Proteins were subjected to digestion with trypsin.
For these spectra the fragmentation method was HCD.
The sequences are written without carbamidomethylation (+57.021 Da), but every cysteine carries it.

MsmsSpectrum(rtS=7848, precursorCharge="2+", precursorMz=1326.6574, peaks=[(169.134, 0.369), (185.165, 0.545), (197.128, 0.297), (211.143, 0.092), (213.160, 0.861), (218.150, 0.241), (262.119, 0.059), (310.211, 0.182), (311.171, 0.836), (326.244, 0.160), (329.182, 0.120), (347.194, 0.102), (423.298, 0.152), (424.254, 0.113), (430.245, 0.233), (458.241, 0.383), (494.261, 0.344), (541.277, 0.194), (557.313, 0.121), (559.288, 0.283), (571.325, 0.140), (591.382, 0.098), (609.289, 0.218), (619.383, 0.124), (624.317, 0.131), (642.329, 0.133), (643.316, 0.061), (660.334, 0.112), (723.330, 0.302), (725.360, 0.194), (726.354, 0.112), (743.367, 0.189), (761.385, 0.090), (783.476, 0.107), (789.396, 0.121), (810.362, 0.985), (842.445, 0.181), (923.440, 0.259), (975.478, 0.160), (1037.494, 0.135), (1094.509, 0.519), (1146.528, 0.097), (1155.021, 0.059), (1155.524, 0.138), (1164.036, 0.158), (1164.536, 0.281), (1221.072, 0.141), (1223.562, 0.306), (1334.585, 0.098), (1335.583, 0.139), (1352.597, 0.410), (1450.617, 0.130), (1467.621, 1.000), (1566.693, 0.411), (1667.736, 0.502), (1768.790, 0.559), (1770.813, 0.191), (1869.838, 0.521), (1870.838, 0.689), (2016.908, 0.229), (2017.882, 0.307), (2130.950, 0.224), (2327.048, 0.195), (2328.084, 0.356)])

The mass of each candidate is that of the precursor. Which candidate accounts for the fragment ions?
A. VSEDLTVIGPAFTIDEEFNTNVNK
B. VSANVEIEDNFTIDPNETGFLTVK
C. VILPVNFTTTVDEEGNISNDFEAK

C.

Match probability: 99%
Identified fragments:
169.134,internal PV-28
185.165,a2
197.128,internal PV
211.143,internal LP
213.160,b2
218.150,y2
262.119,internal NF
310.211,internal LPV
311.171,internal PVN
326.244,b3
329.182,y3-18
347.194,y3
423.298,b4
424.254,internal LPVN
458.241,internal PVNF
494.261,y4
559.288,internal PVNFT
609.289,y5
619.383,b6-17
660.334,internal PVNFTT
723.330,y6
783.476,b7
810.362,y7
923.440,y8
1037.494,y9
1094.509,y10
1155.021,y21-18(2+)
1155.524,y21-17(2+)
1164.036,y21(2+)
1164.536,y21(2+)+i
1223.562,y11
1334.585,y12-18
1335.583,y12-17
1352.597,y12
1467.621,y13
1566.693,y14
1667.736,y15
1768.790,y16
1869.838,y17
1870.838,y17+i
2016.908,y18
2130.950,y19
2327.048,y21